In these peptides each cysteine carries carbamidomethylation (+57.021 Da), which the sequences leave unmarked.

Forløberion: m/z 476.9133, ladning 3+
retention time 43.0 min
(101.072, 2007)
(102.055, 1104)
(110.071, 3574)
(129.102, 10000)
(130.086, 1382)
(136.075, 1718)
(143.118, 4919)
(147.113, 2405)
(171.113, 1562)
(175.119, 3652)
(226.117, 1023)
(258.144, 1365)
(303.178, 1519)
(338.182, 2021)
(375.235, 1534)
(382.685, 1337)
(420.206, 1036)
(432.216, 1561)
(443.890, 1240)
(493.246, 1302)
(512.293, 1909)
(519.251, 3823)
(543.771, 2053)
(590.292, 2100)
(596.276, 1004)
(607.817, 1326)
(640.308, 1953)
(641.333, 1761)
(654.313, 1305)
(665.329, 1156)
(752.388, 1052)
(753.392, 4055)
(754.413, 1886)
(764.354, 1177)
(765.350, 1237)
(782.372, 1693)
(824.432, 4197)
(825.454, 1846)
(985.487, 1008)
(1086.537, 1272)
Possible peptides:
1. VDKTCALEHVTR: 0.99
PTMs: only the fixed ones; Elemental formula: C59H101N19O20S; Error: -0.7 ppm; Explained intensity: 34%; Source protein: Pleckstrin homology domain-containing family O member 2 (Plekho2, Q8K124); Position in protein: 132-143; Taxon: Mus musculus
Fragment matches: y1 = 175.119, y3 = 375.235, y4 = 512.293, y5 = 641.333, y6 = 754.413, y7 = 825.454, y8 = 985.487, y8++ = 493.246, y9 = 1086.537, y9++ = 543.771, y10++ = 607.817, y11++ = 665.329, y11+++ = 443.890, HVT internal = 338.182, immonium E = 102.055, immonium H = 110.071

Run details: The sample material stems from Mus musculus. Sample conditions: genotype: wild type; material: spleen; extract: integral membrane fraction (carbonate-extracted); time: adult. Peptides were generated by digestion with trypsin.